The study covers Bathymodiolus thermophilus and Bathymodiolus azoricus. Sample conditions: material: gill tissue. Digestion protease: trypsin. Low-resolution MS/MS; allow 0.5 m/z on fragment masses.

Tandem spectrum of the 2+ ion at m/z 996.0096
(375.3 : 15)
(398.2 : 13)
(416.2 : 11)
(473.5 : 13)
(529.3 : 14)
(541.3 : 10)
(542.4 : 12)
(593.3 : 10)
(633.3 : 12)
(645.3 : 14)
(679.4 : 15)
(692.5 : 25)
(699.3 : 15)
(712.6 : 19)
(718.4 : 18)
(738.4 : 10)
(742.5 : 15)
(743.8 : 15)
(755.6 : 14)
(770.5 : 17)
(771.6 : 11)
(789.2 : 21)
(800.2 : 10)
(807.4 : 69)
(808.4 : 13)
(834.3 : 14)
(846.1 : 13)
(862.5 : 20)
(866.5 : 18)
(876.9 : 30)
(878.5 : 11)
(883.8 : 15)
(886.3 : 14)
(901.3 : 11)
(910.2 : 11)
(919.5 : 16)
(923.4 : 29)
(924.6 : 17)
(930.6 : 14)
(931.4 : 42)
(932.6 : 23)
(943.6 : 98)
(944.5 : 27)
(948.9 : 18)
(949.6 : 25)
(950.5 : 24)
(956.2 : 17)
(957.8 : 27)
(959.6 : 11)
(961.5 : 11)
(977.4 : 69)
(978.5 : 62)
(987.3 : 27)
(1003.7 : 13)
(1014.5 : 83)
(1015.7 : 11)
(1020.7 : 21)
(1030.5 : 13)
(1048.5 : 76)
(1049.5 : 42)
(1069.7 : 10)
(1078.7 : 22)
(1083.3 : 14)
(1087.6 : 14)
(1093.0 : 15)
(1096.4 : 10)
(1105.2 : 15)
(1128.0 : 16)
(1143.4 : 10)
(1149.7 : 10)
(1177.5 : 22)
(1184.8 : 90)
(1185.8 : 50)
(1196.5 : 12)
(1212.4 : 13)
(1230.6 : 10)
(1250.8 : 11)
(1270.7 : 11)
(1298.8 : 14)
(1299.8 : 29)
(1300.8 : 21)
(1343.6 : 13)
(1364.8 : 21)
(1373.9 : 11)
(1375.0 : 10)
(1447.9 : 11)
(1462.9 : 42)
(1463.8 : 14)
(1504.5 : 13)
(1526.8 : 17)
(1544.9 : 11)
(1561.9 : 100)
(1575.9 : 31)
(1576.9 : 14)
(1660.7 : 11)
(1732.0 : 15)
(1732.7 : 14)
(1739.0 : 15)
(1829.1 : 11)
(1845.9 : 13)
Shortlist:
1. HDYIYDGIAPTEATIAIK - 0.99
Formula: C91H139N21O29; Monoisotopic mass: 1990.0048 Da; Precursor error: -0.1 ppm; Intensity explained: 42%; Backbone bonds with an ion: 9 of 17; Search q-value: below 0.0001; Observed mass: 1990.005 Da
Labelled peaks: {"b3-H2O": 398.2, "b3": 416.2, "b4": 529.3, "b5": 692.5, "b6": 807.4, "b6+i": 808.4, "y9": 943.6, "y9+i": 944.5, "b8": 977.4, "p-H2O^2": 987.3, "y10": 1014.5, "y10+i": 1015.7, "b9-H2O": 1030.5, "b9": 1048.5, "b9+i": 1049.5, "y12": 1184.8, "y12+i": 1185.8, "y13": 1299.8, "y13+i": 1300.8, "y14": 1462.9, "y14+i": 1463.8, "y15": 1575.9, "y15+i": 1576.9, "b15": 1660.7, "b16": 1732.0, "y16": 1739.0}